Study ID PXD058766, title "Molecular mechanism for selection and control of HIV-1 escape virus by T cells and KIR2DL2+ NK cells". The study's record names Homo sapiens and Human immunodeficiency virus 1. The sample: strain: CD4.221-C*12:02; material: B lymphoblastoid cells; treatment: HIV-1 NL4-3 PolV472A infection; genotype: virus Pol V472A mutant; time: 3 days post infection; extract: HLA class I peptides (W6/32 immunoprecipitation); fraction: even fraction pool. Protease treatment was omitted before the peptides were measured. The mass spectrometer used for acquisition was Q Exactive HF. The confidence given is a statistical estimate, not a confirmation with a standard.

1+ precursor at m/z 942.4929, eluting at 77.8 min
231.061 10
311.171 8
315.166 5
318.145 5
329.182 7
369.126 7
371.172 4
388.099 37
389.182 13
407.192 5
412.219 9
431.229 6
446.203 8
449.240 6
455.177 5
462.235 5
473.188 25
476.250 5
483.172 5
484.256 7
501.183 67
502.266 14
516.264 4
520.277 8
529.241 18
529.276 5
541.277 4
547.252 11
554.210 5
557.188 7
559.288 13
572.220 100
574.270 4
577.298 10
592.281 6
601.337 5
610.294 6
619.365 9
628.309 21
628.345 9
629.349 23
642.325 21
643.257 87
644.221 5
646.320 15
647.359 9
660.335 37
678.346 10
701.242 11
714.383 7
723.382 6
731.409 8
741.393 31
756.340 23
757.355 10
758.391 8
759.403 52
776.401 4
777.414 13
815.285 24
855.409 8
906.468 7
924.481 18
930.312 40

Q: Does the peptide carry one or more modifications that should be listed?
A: Modifications to report: none.

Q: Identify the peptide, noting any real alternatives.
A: LSFTAGTVF 99%

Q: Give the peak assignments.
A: 431.23 -> b4-H2O, 449.24 -> b4, 476.25 -> y5-H2O, 502.27 -> b5-H2O, 520.28 -> b5, 559.29 -> b6-H2O, 577.30 -> b6, 660.34 -> b7-H2O, 678.35 -> b7, 759.40 -> b8-H2O, 777.41 -> b8, 924.48 -> precursor-H2O

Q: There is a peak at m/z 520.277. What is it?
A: What appears at m/z 520.277 is b5, namely the first 5 residues (LSFTA), charge 1+.